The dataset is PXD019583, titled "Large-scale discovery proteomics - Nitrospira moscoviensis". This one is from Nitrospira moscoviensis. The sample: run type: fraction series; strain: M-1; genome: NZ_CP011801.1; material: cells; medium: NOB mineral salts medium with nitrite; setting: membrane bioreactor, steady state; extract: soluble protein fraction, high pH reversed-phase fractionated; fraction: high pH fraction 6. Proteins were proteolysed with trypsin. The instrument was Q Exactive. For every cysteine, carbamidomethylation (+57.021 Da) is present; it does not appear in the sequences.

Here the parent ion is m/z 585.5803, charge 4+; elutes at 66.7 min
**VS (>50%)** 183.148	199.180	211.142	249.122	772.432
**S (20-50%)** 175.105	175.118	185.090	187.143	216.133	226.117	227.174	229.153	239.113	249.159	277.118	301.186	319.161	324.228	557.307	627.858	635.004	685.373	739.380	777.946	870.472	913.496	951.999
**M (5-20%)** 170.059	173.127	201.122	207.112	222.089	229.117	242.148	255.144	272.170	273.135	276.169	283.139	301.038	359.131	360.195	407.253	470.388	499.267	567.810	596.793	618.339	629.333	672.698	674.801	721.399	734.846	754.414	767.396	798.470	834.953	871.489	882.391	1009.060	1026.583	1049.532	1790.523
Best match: LPLIYAGNKDARPQIASVLGDK
Match confidence: 90%
Mods: none
Calculated mass: 2338.3009 Da
Error: -3.8 ppm
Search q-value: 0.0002
Source protein: Methylaspartate mutase (NITMOv2_3302, A0A0K2GFF6)
Protein positions: 202-223
Species: Nitrospira moscoviensis
Neutral mass: 2338.292 Da
Residues whose order the peaks leave open: G7-K9, A11-A16, S17-L19, G20-K22
Matched peaks: 183.148 a2+ | 211.142 b2+ | 319.161 y3+ | 324.228 b3+ | 557.307 y21++++ | 618.339 y6+ | 627.858 y12++ | 635.004 y18+++ | 672.698 y19+++ | 685.373 y13++ | 834.953 y16++ | 870.472 y17++ | 913.496 y9-NH3+ | 951.999 y18++